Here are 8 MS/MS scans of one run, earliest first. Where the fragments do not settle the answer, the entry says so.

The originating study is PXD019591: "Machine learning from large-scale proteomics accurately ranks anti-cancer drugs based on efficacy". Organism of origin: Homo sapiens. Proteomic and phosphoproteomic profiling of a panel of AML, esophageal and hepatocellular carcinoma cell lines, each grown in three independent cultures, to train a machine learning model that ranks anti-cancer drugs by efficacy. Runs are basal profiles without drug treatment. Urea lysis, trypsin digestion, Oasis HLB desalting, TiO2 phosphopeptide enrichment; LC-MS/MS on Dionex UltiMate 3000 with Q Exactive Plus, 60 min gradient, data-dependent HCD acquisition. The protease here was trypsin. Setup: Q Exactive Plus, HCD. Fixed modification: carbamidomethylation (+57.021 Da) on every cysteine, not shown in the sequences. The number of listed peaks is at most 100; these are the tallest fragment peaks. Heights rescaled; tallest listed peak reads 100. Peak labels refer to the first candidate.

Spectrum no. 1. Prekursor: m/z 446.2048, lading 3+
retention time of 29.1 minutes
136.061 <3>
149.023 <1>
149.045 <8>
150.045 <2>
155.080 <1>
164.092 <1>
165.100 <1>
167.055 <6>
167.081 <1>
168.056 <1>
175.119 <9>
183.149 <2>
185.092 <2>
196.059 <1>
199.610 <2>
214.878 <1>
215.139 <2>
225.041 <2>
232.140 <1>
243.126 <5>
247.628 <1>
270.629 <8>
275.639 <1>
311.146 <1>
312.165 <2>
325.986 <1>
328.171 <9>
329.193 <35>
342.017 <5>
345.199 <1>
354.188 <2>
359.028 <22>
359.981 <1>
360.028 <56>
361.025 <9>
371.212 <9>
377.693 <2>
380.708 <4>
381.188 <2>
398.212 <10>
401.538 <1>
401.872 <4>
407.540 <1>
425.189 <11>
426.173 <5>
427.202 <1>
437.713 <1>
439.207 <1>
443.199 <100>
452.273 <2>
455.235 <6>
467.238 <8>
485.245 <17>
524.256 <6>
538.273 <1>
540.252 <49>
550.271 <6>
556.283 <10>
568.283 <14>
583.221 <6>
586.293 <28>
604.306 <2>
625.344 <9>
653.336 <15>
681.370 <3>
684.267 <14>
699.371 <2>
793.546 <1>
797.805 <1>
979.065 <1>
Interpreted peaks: 175.119 = y1, 232.140 = y2, 329.193 = y3, 165.100 = y3(2+), 583.221 = y5, 684.267 = y6, 328.171 = b3, 443.199 = b4, 540.252 = b5, 270.629 = b5(2+), 653.336 = b6, 377.693 = b7(2+), 312.165 = y3-NH3, 398.212 = y4-H3PO4, 199.610 = y4-H3PO4(2+), 485.245 = y5-H3PO4, 243.126 = y5-H3PO4(2+), 586.293 = y6-H3PO4, 699.371 = y7-H3PO4, 311.146 = b3-NH3, 425.189 = b4-H2O, 426.173 = b4-NH3, 625.344 = a6, 155.080 = int. PG, 215.139 = int. LT
Candidate: RGNDPLTSS(ph)PGR
Confidence in the match: 98%
Error: -0.5 ppm; Matched intensity: 61%

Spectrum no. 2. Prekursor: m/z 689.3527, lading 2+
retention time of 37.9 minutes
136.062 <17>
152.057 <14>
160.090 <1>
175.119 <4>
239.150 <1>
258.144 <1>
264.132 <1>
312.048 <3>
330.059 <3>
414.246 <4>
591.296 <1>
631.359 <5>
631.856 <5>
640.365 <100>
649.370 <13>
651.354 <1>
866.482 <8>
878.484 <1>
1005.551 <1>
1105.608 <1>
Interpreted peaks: 175.119 = y1, 258.144 = b3, 414.246 = b4, 866.482 = y8-H3PO4, 651.354 = b7-H3PO4, 878.484 = b9-H3PO4, 1105.608 = b11-H3PO4, 640.365 = p-H3PO4(2+)
Candidate: SAVRPAS(ph)LNLNR
Confidence in the match: 90%
Error: -1.2 ppm; Matched intensity: 65%

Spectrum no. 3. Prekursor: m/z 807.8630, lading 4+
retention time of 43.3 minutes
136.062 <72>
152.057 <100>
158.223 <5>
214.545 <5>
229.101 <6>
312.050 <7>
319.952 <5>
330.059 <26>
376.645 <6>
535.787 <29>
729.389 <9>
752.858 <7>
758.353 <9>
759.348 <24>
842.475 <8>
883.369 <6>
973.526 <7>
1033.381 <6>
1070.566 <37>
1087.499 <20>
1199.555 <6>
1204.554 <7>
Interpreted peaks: 729.389 = y7, 842.475 = y8, 1070.566 = y10, 535.787 = y10(2+), 1087.499 = y21(2+), 883.369 = b8, 376.645 = b7-H2O(2+)
Candidate: SPHS(ph)PSPIATPPSQSSSCSDAPMLSTVHSAK
Confidence in the match: 20%
Lower-ranked matches: SPHSPS(ph)PIATPPSQSSSCSDAPMLSTVHSAK - 20%; S(ph)PHSPSPIATPPSQSSSCSDAPMLSTVHSAK - 15%
Same sequence; the site is what is uncertain.

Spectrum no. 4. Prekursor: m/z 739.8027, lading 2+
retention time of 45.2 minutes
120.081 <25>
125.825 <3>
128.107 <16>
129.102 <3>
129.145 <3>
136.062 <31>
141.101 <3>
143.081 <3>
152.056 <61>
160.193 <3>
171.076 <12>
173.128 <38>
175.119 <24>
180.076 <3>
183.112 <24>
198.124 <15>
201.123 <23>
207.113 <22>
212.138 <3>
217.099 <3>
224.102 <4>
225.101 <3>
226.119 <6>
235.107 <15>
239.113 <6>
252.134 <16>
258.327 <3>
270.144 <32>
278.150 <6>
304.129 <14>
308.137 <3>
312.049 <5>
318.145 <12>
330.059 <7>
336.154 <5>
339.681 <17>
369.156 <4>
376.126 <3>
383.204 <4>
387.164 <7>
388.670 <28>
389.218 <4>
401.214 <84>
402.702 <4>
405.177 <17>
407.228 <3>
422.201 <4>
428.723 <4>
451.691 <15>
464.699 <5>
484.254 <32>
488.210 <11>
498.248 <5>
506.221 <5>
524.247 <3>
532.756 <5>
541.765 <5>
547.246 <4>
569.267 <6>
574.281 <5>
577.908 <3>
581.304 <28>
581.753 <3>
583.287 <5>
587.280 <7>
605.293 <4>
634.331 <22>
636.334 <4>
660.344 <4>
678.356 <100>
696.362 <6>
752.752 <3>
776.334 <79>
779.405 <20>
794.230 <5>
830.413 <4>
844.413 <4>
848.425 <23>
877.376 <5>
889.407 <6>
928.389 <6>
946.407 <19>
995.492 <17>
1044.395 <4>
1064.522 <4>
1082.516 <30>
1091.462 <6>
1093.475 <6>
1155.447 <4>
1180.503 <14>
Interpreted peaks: 175.119 = y1, 401.214 = y3, 776.334 = y6, 388.670 = y6(2+), 877.376 = y7, 201.123 = b2, 383.204 = y3-H2O, 484.254 = y4-H3PO4, 581.304 = y5-H3PO4, 678.356 = y6-H3PO4, 339.681 = y6-H3PO4(2+), 779.405 = y7-H3PO4, 946.407 = y8-H3PO4, 1093.475 = y9-H3PO4, 1180.503 = y10-H3PO4, 183.112 = b2-H2O, 270.144 = b3-H2O, 605.293 = b6-H3PO4, 173.128 = a2, 207.113 = int. SF-CO, 217.099 = int. SF-H2O, 235.107 = int. SF, 318.145 = int. TSF-H2O, 336.154 = int. TSF, 376.126 = int. PPT(ph), 120.081 = imm F
Candidate: VTSFS(ph)TPPT(ph)PER
Confidence in the match: 99%
Error: +1.2 ppm; Matched intensity: 56%

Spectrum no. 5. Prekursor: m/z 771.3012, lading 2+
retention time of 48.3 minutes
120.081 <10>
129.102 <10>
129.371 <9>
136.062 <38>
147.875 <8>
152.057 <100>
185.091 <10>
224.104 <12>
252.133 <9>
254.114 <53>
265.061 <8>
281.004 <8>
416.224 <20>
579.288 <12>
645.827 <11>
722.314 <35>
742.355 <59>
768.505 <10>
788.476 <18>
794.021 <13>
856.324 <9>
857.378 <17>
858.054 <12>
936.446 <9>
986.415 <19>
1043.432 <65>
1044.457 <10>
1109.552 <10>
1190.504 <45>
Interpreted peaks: 416.224 = y4, 579.288 = y5, 742.355 = y6, 857.378 = y7, 986.415 = y8, 1043.432 = y9, 1190.504 = y10, 265.061 = b2, 254.114 = b3-H3PO4, 722.314 = p-H3PO4(2+), 185.091 = int. PS, 120.081 = imm F
Candidate: S(ph)PSFGEDYYGPSR
Confidence in the match: 65%
Lower-ranked matches: SPS(ph)FGEDYYGPSR - 35%
Same sequence; the site is what is uncertain.

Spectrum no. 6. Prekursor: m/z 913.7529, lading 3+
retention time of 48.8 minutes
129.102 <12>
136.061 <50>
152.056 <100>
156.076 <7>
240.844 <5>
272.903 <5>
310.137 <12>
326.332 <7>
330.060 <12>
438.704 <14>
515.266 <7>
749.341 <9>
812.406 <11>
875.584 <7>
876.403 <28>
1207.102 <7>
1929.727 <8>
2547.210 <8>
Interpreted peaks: 156.076 = y1, 876.403 = y8, 438.704 = y8(2+), 749.341 = y14(2+), 812.406 = y8-CH4SO
Candidate: ATLGPTPTT(ph)PPQPPDPSQPPPGPM(ox)QH
Confidence in the match: 25%
Lower-ranked matches: ATLGPT(ph)PTTPPQPPDPSQPPPGPM(ox)QH - 20%; ATLGPTPT(ph)TPPQPPDPSQPPPGPM(ox)QH - 5%
Same sequence; the site is what is uncertain.

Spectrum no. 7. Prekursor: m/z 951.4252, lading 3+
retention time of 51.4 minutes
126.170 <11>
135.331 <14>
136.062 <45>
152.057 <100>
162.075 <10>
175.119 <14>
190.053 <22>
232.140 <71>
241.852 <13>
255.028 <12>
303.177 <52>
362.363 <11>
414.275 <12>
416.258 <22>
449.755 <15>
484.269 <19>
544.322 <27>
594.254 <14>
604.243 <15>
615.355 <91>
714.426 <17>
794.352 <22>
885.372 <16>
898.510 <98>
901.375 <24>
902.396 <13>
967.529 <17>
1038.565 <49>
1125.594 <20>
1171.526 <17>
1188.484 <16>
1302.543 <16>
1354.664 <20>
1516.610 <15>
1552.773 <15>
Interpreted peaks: 175.119 = y1, 232.140 = y2, 303.177 = y3, 416.258 = y4, 544.322 = y5, 615.355 = y6, 714.426 = y7, 898.510 = y9, 449.755 = y9(2+), 190.053 = b1, 604.243 = b4, 901.375 = b7, 594.254 = b10(2+), 967.529 = y10-H3PO4, 484.269 = y10-H3PO4(2+), 1038.565 = y11-H3PO4, 1125.594 = y12-H3PO4, 1354.664 = y14-H3PO4, 885.372 = b16-H2O(2+), 1302.543 = b24-NH3(2+)
Candidate: (ac)-M(ox)EERPAETNANVDNSAS(ph)PSVAQLAGR
Confidence in the match: 99%
Error: +3.3 ppm; Matched intensity: 66%

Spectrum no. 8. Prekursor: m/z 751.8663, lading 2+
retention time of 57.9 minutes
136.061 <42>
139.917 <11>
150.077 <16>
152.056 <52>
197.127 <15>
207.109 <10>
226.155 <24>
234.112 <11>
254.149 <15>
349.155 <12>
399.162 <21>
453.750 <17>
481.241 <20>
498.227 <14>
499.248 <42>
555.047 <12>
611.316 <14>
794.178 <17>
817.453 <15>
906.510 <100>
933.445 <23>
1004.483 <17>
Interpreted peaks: 399.162 = y4, 498.227 = y5, 611.316 = y6, 906.510 = y9, 453.750 = y9(2+), 254.149 = b3-H2O, 499.248 = b6-H3PO4, 197.127 = int. PV
Candidate: ASLSS(ph)APVVLVGDHA
Confidence in the match: 35%
Lower-ranked matches: AS(ph)LSSAPVVLVGDHA - 30%; ASLS(ph)SAPVVLVGDHA - 25%
Same sequence; the site is what is uncertain.